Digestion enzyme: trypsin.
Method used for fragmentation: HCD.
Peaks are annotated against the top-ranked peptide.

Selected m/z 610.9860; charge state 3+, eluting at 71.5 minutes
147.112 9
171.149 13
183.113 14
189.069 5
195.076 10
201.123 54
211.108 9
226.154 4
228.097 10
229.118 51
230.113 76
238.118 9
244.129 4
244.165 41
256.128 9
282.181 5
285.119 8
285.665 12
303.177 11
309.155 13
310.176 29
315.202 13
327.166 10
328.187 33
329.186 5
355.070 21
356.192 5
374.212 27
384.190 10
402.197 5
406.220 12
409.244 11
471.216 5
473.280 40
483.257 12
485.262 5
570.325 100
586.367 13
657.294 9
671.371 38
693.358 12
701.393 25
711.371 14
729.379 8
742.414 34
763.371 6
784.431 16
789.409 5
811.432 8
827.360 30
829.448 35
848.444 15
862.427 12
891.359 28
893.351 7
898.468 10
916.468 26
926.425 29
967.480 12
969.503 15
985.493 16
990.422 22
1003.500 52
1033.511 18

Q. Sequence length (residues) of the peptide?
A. Peptide length = 20 residues.

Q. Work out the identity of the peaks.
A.
147.11  y1 +K
244.17  y2 +P
315.20  y3 +A
570.33  y6 +PAS
285.67  y6^2+
671.37  y7 +T
742.41  y8 +A
829.45  y9 +S
916.47  y10 +S
1003.50  y11 +S
229.12  b2 +EV
328.19  b3 +V
729.38  b8
226.15  y2-18
811.43  y9-18
406.22  y9-18^2+
898.47  y10-18
985.49  y11-18
211.11  b2-18
310.18  b3-18
409.24  b4-18
711.37  b8-18
201.12  a2
230.11  internal ASA
238.12  internal PAS-18
244.13  internal SGV
256.13  internal PAS
327.17  internal PASA

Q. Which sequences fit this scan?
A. EVVVGTSGVSSSATPASAPK
Probability: 0.99

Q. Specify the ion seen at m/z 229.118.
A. The peak at m/z 229.118 is assigned to b2, which represents the first 2 residues (EV), charge 1+.

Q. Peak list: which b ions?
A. b2, b3 and b8.

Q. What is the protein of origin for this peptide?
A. Translation initiation factor IF-2 (infB, Q6MMS6, Bdellovibrio bacteriovorus), residues 207 to 226.

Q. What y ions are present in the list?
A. y1, y2, y3, y6, y7, y8, y9, y10 and y11.